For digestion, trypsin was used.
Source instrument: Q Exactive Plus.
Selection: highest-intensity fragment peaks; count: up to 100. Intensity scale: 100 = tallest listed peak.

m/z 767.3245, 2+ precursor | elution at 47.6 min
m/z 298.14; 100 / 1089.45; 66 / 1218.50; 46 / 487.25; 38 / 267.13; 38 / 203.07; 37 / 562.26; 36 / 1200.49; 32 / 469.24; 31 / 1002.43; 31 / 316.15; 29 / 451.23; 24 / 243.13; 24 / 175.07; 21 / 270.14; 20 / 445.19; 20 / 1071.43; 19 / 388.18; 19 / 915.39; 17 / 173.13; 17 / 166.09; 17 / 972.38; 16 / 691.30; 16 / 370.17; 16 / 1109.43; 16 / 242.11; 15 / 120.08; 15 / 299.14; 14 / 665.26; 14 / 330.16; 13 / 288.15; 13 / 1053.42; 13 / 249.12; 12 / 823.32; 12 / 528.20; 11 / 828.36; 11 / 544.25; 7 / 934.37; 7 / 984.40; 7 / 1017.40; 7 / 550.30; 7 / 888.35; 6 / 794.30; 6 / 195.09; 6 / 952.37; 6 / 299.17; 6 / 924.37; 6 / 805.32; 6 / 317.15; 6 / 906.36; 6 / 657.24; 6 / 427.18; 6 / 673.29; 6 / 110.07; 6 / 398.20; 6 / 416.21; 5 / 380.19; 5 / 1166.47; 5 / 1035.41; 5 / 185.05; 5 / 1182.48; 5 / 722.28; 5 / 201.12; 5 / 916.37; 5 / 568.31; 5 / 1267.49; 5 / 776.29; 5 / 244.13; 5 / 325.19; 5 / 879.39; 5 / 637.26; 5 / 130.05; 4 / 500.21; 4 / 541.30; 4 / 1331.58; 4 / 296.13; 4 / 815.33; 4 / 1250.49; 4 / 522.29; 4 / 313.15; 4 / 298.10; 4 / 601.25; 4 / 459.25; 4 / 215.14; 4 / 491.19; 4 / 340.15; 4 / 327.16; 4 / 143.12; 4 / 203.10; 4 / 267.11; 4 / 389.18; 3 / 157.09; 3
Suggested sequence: DSIESSSHEHGTTF (high, 99%)
Modified residues: none
Elemental formula: C63H92N18O27
Matched intensity: 63%
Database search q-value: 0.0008
Cleavage: one end was not made by the enzyme
Order not shown by the fragments: D1-S2
Labelled peaks: 166.09 y1, 267.13 y2, 562.26 y5, 691.30 y6, 828.36 y7, 915.39 y8, 1002.43 y9, 1089.45 y10, 1218.50 y11, 1331.58 y12, 203.07 b2, 316.15 b3, 445.19 b4, 972.38 b9, 1109.43 b10, 1166.47 b11, 249.12 y2-H2O, 544.25 y5-H2O, 673.29 y6-H2O, 984.40 y9-H2O, 1071.43 y10-H2O, 1200.49 y11-H2O, 185.05 b2-H2O, 298.14 b3-H2O, 427.18 b4-H2O, 601.25 b6-H2O, 175.07 a2, 288.15 a3, 173.13 internal SI-CO, 195.09 internal HG, 201.12 internal SI, 203.10 internal TT, 215.14 internal IE-CO, 243.13 internal IE, 267.11 internal HE, 296.13 internal HGT, 330.16 internal SIE, 110.07 imm(H), 120.08 imm(F)